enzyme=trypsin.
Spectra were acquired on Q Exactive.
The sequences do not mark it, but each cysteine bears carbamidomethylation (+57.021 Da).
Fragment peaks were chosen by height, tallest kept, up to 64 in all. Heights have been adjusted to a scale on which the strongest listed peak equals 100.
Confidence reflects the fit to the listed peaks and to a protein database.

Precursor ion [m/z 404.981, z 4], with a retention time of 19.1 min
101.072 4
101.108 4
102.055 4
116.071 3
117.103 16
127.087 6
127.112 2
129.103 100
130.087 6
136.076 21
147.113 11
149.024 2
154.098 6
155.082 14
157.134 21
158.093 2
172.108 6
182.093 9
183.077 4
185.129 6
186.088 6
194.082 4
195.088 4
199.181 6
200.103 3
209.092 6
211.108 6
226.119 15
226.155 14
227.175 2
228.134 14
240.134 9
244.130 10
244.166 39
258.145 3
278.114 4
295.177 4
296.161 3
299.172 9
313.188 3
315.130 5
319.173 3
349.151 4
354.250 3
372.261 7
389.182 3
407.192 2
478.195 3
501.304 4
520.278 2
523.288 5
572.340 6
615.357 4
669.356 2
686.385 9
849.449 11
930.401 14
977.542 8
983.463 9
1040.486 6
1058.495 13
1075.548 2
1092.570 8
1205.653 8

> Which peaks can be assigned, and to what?
y1 +K: 147.113
y2 +P: 244.166
y3 +K: 372.261
y4 +E: 501.304
y5 +A: 572.340
y6 +N: 686.385
y7 +Y: 849.449
y8 +K: 977.542
y9 +D: 1092.570
y10 +L: 1205.653
b2 +VQ: 228.134
b3 +A: 299.172
b9 2+: 523.288
y1-H2O: 129.103
y1-NH3: 130.087
y2-H2O: 226.155
y3-H2O: 354.250
y6-NH3: 669.356
y9-NH3: 1075.548
b2-NH3: 211.108
QAL internal: 313.188
NAE internal: 315.130
YNA internal: 349.151
DKY internal: 407.192
YNAE internal: 478.195
LDKY internal: 520.278
imm. Q: 101.072
imm. K: 101.108
imm. E: 102.055
imm. Y: 136.076

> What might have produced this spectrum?
VQALLDKYNAEKPK - 99%

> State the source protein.
Catalase (CAT, F7D854), residues 529 to 542.

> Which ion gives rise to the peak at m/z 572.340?
The identity of the m/z 572.340 peak is y5: the last 5 residues (AEKPK), charge 1+.

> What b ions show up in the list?
b2, b3 and b9.